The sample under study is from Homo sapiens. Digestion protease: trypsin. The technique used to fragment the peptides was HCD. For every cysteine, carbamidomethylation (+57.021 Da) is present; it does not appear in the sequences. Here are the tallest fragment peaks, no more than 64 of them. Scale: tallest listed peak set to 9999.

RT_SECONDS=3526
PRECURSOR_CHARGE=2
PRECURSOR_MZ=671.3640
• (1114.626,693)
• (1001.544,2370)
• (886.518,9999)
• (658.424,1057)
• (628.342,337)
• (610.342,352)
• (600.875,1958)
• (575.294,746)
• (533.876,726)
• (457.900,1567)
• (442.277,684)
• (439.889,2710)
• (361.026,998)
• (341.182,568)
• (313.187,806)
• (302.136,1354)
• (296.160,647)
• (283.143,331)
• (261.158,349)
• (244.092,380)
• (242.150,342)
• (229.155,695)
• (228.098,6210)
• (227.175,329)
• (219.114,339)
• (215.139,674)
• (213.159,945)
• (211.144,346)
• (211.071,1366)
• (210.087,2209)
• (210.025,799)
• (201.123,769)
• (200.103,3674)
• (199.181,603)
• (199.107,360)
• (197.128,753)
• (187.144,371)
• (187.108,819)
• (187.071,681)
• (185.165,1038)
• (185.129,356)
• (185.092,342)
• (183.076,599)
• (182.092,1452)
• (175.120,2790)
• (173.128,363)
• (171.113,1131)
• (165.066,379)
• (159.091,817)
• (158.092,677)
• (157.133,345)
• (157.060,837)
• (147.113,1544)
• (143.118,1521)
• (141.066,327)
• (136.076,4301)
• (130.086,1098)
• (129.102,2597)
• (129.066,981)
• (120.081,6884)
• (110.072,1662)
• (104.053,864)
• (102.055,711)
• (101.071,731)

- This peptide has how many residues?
  The peptide has 12 residues.

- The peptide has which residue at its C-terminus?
  Arginine [R].

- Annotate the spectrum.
  104.053 -> imm. M | 129.066 -> a1 | 157.060 -> b1 | 157.133 -> int(AL-CO) | 158.092 -> y1-NH3 | 175.120 -> y1 | 185.129 -> int(AL) | 185.165 -> int(VL-CO) | 187.108 -> int(SV) | 199.181 -> int(LL-CO) | 200.103 -> a2 | 210.087 -> b2-H2O | 211.071 -> b2-NH3 | 213.159 -> int(VL) | 227.175 -> int(LL) | 228.098 -> b2 | 313.187 -> a3 | 341.182 -> b3 | 658.424 -> y6 | 886.518 -> y8 | 1001.544 -> y9 | 1114.626 -> y10

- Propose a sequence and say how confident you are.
  [+42.0106]-NALDPMSVLLAR
Confidence in the match: almost certain
Not ruled out: none

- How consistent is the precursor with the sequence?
  The expected m/z is 671.3634, making the error +0.9 ppm.

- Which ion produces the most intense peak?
  It is y8 at m/z 886.518: the last 8 residues (PMSVLLAR), charge 1+.

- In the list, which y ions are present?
  y1, y6, y8, y9 and y10.

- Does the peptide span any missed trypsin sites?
  None were missed.